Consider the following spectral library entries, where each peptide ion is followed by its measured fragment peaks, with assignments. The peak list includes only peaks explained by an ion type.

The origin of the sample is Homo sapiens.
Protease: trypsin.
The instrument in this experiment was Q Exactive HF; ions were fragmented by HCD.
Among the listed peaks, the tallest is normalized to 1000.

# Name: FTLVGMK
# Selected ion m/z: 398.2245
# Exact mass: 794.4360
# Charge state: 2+
| No. | mass/charge | intensity | Annotation |
| ----- | ----- | ----- | ----- |
| 1 | 120.080 | 1000 | immonium F |
| 2 | 129.102 | 107 | y1-H2O |
| 3 | 130.086 | 67 | y1-NH3 |
| 4 | 147.112 | 197 | y1 |
| 5 | 185.165 | 67 | internal LV-CO |
| 6 | 187.144 | 93 | internal TL-CO |
| 7 | 213.161 | 41 | internal LV |
| 8 | 215.139 | 67 | internal TL |
| 9 | 221.128 | 388 | a2 |
| 10 | 231.112 | 135 | b2-H2O |
| 11 | 249.122 | 129 | b2 |
| 12 | 270.181 | 119 | internal LVG |
| 13 | 278.152 | 123 | y2 |
| 14 | 335.175 | 501 | y3 |
| 15 | 434.242 | 408 | y4 |
| 16 | 547.327 | 460 | y5 |
| 17 | 648.374 | 466 | y6 |
//
Confidence in the match: 0.99